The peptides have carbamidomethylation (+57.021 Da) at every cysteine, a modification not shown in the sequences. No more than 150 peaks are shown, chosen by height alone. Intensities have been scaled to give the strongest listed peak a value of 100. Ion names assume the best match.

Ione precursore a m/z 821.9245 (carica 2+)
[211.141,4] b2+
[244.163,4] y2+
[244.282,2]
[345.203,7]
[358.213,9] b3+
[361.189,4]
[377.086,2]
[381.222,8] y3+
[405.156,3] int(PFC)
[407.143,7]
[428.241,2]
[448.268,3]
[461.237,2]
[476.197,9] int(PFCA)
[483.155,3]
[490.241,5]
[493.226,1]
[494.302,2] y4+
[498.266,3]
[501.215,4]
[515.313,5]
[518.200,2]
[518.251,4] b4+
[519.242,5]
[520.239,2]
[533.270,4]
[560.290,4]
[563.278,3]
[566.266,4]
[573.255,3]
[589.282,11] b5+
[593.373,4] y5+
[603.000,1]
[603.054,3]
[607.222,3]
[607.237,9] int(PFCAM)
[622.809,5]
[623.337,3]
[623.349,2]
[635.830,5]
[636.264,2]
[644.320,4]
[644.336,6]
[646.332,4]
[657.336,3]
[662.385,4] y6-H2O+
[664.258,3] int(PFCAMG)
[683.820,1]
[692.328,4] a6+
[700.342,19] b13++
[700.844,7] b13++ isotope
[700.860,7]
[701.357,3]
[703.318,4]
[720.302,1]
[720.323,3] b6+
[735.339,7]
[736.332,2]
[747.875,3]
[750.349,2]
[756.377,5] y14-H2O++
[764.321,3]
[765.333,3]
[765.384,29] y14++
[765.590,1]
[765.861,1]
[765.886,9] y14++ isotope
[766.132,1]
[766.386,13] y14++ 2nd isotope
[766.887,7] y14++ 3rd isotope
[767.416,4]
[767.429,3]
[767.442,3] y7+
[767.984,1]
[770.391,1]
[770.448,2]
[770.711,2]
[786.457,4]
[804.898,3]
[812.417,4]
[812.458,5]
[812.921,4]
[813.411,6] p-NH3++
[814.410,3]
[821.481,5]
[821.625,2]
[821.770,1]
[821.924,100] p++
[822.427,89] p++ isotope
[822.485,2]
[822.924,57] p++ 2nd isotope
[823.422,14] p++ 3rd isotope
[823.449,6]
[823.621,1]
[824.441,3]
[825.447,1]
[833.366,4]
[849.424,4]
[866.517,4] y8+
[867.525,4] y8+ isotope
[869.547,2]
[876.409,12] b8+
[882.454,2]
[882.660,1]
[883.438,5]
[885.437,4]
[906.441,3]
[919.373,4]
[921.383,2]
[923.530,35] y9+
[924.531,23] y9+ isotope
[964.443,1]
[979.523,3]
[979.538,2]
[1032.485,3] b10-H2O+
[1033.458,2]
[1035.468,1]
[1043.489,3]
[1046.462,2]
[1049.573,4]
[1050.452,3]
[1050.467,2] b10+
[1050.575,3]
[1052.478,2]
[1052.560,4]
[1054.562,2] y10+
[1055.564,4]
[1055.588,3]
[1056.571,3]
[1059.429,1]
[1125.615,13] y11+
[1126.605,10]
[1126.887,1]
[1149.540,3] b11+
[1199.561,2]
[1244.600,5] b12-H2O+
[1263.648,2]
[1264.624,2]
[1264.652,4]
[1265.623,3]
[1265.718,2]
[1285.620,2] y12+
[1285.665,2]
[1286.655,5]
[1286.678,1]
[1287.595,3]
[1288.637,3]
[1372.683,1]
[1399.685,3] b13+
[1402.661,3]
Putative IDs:
  LPFCAMGVSSVIHPK, probability 0.99
Mods: only the fixed ones; Chemical formula: C74H119N19O19S2; Calculated monoisotopic mass: 1641.8371 Da; Mass error: -1.6 ppm; Share of listed intensity explained: 63%; Bonds covered: 12 of 14; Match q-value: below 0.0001; Protein's organism: Homo sapiens; Measured neutral mass: 1641.834 Da

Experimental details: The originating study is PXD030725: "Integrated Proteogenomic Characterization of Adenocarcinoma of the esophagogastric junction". Sample from Homo sapiens. Recorded for this sample: material: esophagogastric junction tissue. Digestion enzyme: trypsin. For these measurements the instrument was autoflex.